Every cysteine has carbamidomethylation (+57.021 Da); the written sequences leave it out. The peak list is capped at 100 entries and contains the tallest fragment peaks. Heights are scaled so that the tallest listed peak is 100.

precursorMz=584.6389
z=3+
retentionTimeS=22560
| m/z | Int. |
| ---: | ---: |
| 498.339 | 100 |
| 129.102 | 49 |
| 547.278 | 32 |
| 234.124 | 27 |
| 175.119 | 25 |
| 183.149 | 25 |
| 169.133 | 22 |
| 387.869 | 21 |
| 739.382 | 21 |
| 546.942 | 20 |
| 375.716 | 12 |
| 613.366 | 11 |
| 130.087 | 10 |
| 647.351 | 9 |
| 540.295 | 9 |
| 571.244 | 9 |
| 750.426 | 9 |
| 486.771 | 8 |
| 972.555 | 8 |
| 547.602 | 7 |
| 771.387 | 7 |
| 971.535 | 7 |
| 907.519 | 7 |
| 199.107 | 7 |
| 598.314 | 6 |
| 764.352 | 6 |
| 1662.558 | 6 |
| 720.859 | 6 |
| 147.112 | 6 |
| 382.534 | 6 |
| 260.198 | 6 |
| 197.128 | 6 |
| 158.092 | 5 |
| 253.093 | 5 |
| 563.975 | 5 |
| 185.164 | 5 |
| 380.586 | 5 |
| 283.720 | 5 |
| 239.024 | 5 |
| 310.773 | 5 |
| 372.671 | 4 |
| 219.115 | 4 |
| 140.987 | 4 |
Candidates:
1) LPTM[+15.9949]VDSELHDPLLR 0.99
Chemical formula: C76H126N20O25S
Share of listed intensity explained: 50%
Backbone bonds with an ion: 8 of 14
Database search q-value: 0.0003
Observed mass: 1750.895 Da
Order taken from the database: M4-D6, S7-L9, P12-L14
Peak annotations: 175.119 is y1; 498.339 is y4; 613.366 is y5; 750.426 is y6; 375.716 is y6^2; 540.295 is y9^2; 720.859 is y12^2; 771.387 is y13^2; 546.942 is y14^3; 158.092 is y1-17; 739.382 is y13-64^2; 183.149 is a2; 547.278 is y14^3 isotope

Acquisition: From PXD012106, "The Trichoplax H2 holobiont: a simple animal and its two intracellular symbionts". Organism: Trichoplax sp. H2. Experimental condition: material: whole animals. Enzyme: trypsin. MS instrument: Q Exactive | fragmentation: HCD.